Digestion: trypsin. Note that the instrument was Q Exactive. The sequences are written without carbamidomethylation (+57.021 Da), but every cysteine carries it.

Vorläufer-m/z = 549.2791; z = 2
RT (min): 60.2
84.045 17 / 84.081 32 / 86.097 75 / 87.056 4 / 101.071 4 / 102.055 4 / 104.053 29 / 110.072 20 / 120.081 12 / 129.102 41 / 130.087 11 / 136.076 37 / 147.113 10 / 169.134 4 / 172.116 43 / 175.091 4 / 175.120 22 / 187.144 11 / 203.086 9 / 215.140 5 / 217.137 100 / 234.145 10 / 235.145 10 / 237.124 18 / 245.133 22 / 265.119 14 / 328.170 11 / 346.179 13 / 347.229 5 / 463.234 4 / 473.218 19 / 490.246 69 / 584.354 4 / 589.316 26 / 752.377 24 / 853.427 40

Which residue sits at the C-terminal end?
The residue is arginine (R).

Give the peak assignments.
175.120 y1; 490.246 y4; 589.316 y5; 752.377 y6; 853.427 y7; 245.133 b2; 346.179 b3; 473.218 y4-NH3; 328.170 b3-H2O; 217.137 a2; 187.144 internal-LT-CO; 215.140 internal-LT; 237.124 internal-TY-CO; 265.119 internal-TY; 86.097 imm. L/I; 104.053 imm. M; 136.076 imm. Y

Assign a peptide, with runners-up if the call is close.
MLTYVPSMR
P(correct): 99%

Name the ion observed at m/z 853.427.
Assignment for m/z 853.427: y7, i.e. the last 7 residues (TYVPSMR), charge 1+.